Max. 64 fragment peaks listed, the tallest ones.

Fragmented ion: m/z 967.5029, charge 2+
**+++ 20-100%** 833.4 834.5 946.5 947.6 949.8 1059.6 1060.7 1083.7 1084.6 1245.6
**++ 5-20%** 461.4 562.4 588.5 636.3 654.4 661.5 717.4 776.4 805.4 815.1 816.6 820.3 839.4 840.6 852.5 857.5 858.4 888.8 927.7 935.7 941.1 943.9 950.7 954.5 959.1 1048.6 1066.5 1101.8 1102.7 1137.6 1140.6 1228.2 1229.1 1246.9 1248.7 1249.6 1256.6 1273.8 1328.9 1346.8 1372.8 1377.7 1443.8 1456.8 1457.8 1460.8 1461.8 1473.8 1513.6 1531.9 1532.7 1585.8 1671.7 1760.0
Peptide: STTLANTWIIGDVTGGTAR
Estimated confidence: 99%
Intensity explained: 69%
Bonds covered: 12 of 18
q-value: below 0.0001
Neutral mass: 1932.991 Da
Order not fixed by the main ion series: S1-L4, G15-A18
Interpreted peaks: 461.4 [y5], 562.4 [y6], 776.4 [y8], 833.4 [y9], 946.5 [y10], 1059.6 [y11], 1245.6 [y12], 1346.8 [y13], 1460.8 [y14], 1531.9 [y15], 588.5 [b6], 1101.8 [b10], 1273.8 [b12], 1372.8 [b13], 1473.8 [b14], 1760.0 [b18], 1328.9 [y13-H2O], 1443.8 [y14-NH3], 857.5 [b8-H2O], 858.4 [b8-NH3], 1083.7 [b10-H2O], 1084.6 [b10-NH3], 1140.6 [b11-H2O], 1256.6 [b12-NH3], 1456.8 [b14-NH3], 834.5 [y9 13C], 947.6 [y10 13C], 1060.7 [y11 13C], 1102.7 [b10 13C], 1457.8 [b14-NH3 13C], 1461.8 [y14 13C], 1532.7 [y15 13C]

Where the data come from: Species in the dataset: Bathymodiolus thermophilus and Bathymodiolus azoricus. Proteolysis: trypsin. Low-resolution MS/MS; allow 0.5 m/z on fragment masses.